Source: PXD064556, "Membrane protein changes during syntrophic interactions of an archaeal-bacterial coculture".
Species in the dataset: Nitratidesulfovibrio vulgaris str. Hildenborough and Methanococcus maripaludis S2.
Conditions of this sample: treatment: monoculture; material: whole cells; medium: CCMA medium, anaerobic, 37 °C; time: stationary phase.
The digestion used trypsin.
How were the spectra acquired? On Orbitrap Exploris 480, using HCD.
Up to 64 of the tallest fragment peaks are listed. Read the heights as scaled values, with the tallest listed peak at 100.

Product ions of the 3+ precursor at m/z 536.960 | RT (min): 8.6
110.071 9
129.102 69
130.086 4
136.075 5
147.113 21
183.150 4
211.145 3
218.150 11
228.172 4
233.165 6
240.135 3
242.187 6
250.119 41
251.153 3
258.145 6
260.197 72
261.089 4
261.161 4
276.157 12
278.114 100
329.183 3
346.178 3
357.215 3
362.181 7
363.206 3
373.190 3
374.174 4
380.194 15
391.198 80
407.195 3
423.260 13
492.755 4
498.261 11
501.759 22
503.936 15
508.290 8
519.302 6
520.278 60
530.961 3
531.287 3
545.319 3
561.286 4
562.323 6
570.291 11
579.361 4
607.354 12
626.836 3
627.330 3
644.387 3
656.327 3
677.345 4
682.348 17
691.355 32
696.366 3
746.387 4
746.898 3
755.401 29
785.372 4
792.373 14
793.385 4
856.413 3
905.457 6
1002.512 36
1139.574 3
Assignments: 147.113 -> y1, 218.150 -> y2, 562.323 -> y5, 677.345 -> y6, 792.373 -> y7, 905.457 -> y8, 1002.512 -> y9, 501.759 -> y9++, 1139.574 -> y10, 570.291 -> y10++, 626.836 -> y11++, 691.355 -> y12++, 755.401 -> y13++, 503.936 -> y13+++, 228.172 -> b2, 357.215 -> b3, 607.354 -> b5, 696.366 -> b12++, 129.102 -> y1-H2O, 130.086 -> y1-NH3, 329.183 -> y3-H2O, 492.755 -> y9-H2O++, 561.286 -> y10-H2O++, 682.348 -> y12-H2O++, 746.387 -> y13-H2O++, 746.898 -> y13-NH3++, 211.145 -> b2-NH3, 579.361 -> a5, 530.961 -> parent-H2O+++, 531.287 -> parent-NH3+++, 362.181 -> int EIH-H2O, 380.194 -> int EIH, 508.290 -> int KEIH, 656.327 -> int PLDDSK, 110.071 -> immonium H
Proposed peptide: VKEIHPLDDSKEAK
Assignment confidence: 99%
Modified residues: none; Chemical formula: C70H117N19O24; Bond coverage: 11 of 13; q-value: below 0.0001; Species: Methanococcus maripaludis; Stretches of unproven order: S10-E12